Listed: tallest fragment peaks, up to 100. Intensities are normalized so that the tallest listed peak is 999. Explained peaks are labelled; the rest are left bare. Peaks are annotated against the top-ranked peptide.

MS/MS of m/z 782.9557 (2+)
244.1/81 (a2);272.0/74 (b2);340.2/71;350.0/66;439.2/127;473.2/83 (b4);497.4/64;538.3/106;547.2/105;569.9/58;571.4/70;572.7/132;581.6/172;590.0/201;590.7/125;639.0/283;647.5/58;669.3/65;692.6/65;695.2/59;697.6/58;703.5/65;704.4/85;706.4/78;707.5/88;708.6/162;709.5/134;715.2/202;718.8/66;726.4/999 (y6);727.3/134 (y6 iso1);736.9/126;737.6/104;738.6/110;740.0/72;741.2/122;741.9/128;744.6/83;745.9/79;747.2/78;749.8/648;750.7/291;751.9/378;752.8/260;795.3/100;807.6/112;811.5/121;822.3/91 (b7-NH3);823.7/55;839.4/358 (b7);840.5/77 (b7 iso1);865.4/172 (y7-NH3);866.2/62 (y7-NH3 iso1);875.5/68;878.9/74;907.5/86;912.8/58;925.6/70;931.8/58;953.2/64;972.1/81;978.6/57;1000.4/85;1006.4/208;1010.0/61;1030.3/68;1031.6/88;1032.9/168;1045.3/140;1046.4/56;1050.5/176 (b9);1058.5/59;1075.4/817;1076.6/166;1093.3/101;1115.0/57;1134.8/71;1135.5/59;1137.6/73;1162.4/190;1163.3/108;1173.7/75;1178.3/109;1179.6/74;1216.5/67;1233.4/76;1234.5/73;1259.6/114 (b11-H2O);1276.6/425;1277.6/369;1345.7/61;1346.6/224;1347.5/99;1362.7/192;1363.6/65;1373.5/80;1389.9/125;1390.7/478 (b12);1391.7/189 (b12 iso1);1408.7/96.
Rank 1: (cam)-TINSPLRPNQVIR
Posterior probability: 85%
Could also be: none
Mods: carbamidomethylation on the N-terminus
Intensity explained: 22%
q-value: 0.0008
Stretches of unproven order: T1-I2, N3-S4, P5-R7, P8-N9, Q10-I12

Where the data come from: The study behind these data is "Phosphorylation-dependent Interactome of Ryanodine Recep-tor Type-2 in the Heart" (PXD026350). Species: Mus musculus. Recorded for this sample: material: heart ventricle lysate. Proteolytic enzyme: trypsin. Instrument: LTQ Orbitrap Discovery, CID. Fragment masses are of low resolution, good to about 0.5 m/z.